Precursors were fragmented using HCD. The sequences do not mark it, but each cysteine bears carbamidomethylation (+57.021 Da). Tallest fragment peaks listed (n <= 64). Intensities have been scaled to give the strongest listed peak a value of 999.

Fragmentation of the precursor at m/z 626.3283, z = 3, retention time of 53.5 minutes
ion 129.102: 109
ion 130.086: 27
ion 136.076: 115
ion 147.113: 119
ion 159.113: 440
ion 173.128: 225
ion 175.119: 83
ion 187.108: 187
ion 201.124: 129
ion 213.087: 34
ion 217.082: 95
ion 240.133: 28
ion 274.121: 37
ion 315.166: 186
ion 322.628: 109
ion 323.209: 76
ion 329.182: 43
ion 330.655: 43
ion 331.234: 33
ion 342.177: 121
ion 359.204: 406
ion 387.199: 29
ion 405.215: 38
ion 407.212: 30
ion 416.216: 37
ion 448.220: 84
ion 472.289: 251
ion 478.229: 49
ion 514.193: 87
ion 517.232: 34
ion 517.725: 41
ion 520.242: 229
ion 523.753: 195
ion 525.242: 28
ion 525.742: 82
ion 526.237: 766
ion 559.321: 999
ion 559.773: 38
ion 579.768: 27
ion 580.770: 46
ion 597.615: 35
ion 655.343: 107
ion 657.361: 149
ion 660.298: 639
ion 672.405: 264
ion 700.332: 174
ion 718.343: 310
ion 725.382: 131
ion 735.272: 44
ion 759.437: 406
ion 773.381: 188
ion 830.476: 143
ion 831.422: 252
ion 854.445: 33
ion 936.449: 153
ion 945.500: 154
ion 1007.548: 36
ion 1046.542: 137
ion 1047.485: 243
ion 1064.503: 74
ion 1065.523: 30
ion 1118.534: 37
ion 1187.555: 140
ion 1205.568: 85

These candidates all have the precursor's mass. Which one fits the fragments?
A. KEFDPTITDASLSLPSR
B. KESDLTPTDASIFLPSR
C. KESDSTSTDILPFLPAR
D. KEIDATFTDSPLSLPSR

Option A.

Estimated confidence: 99%
Fragment annotation:
  559.321 y5
  759.437 y7
  359.204 y3
  718.343 b6
  672.405 y6
  831.422 b7
  472.289 y4
  520.242 b4
  173.128 int. SL-CO
  700.332 b6-H2O
  945.500 y9
  830.476 y8
  1187.555 b11-H2O
  1046.542 y10
  201.124 int. SL
  342.177 y3-NH3
  217.082 int. TD
  1205.568 b11
  175.119 y1
  405.215 b3
  559.773 b10++
  1118.534 b10
  416.216 b7++
  213.087 int. DP
  407.212 b7-H2O++
  387.199 b3-H2O
  240.133 b2-H2O